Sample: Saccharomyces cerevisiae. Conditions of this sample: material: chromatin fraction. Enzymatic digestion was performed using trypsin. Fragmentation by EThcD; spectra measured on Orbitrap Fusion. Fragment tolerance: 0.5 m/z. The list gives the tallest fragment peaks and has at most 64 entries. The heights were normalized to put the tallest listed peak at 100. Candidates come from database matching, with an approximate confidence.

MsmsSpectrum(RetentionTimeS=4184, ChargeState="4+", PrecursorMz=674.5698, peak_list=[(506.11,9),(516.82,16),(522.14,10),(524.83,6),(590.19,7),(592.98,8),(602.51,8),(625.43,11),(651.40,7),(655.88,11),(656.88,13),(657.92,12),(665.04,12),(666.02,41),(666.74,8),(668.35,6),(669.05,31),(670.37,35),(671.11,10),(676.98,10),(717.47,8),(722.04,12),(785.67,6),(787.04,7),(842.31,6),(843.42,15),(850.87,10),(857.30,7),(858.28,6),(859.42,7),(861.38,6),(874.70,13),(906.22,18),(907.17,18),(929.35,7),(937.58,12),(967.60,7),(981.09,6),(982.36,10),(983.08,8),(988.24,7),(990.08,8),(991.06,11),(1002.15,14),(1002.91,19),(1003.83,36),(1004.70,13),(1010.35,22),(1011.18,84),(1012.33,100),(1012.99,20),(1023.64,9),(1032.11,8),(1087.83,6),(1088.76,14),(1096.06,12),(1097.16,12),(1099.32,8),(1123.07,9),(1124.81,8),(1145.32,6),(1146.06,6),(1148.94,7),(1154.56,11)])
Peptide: ELM(ox)DEIHQLEDMFTVDSETLRK [moderate, 70%]; alternatively ELMDEIHQLEDM(ox)FTVDSETLRK [very low, 10%]; alternatively other [very low, 20%]
The doubt is over which residue is modified.
Protein match: Hexokinase-1 (HXK1, P04806)
Position in protein: 22-43
Protein's organism: Saccharomyces cerevisiae
Precursor neutral mass: 2694.250 Da
What each peak is under the best match:
| m/z | ion |
|---|---|
| 1012.33 | b8 |
| 1096.06 | y18++ |
| 655.88 | z11++ |
| 522.14 | c4 |
| 1023.64 | z17++ |
| 717.47 | z6 |